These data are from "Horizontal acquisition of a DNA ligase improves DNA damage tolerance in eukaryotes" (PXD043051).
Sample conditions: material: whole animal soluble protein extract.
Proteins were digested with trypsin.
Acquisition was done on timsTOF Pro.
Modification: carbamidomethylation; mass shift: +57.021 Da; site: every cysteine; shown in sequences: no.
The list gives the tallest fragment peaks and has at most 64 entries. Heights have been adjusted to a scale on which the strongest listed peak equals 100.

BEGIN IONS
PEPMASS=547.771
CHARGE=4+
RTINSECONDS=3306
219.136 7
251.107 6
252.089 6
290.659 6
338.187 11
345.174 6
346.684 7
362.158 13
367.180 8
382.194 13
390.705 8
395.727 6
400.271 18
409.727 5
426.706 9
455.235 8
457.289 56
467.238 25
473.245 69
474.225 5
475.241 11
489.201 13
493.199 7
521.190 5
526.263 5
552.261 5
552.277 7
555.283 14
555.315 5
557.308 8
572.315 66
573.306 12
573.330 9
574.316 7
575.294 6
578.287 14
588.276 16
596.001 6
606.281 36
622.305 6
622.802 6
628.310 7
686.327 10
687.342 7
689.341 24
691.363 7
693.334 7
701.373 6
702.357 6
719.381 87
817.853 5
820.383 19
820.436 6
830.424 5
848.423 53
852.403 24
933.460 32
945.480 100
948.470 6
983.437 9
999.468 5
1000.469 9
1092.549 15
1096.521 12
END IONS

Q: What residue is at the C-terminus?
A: Residue: arginine (R).

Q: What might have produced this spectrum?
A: IMHSHLVDYFPEFDGPKR 99%

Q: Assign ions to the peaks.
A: 362.158 int(HSH), 382.194 b3, 400.271 y3, 409.727 b7++, 457.289 y4, 467.238 b8++, 473.245 y8++, 475.241 int(HSHL), 489.201 int(PEFD), 493.199 int(MHSH), 555.283 y5-NH3, 572.315 y5, 578.287 a5, 588.276 b5-H2O, 606.281 b5, 622.305 b10++, 622.802 b10++ 13C, 628.310 y10++, 701.373 y6-H2O, 702.357 y6-NH3, 719.381 y6, 830.424 y7-H2O, 848.423 y7, 933.460 b8, 945.480 y8, 1092.549 y9, 1096.521 b9

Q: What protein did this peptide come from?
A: Guanine nucleotide-binding protein subunit alpha (EDS130_LOCUS18859, A0A814MGU5, Adineta ricciae), residues 332 to 349 (other genes whose proteins hold it: 7).

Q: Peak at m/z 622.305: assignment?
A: The ion at m/z 622.305 is b10++, corresponding to the first 10 residues (IMHSHLVDYF), charge 2+.

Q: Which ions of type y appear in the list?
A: y3, y4, y5, y6, y7, y8, y9 and y10.